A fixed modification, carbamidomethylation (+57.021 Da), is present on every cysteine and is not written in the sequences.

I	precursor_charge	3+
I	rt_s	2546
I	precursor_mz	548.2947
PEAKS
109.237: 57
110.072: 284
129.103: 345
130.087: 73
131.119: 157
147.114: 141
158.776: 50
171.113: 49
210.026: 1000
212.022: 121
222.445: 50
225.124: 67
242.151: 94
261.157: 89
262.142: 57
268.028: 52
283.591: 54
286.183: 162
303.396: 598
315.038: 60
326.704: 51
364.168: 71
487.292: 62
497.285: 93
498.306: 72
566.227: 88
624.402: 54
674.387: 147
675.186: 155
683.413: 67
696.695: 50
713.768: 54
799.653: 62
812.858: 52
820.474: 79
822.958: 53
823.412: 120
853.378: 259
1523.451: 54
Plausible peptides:
- LGSKTPVHPNDHVNK, probability 99%
Modified residues: none; Molecular formula: C71H115N23O22; Precursor error: +2.2 ppm; Cleavages seen: 7 of 14; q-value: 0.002; Protein: fumarate hydratase (Fum1, Q8SXM1); Residues: 154-168; Organism: Drosophila melanogaster; Precursor neutral mass: 1641.862 Da
Labelled peaks: 147.114 [y1], 261.157 [y2], 497.285 [y4], 823.412 [y7], 171.113 [b2], 487.292 [b5], 683.413 [b7], 820.474 [b8], 129.103 [y1-H2O], 130.087 [y1-NH3], 110.072 [H immonium]

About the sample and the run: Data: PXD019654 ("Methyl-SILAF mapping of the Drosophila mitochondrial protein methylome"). Source species: Drosophila melanogaster. Proteolytic enzyme: trypsin. The fragments were produced by HCD.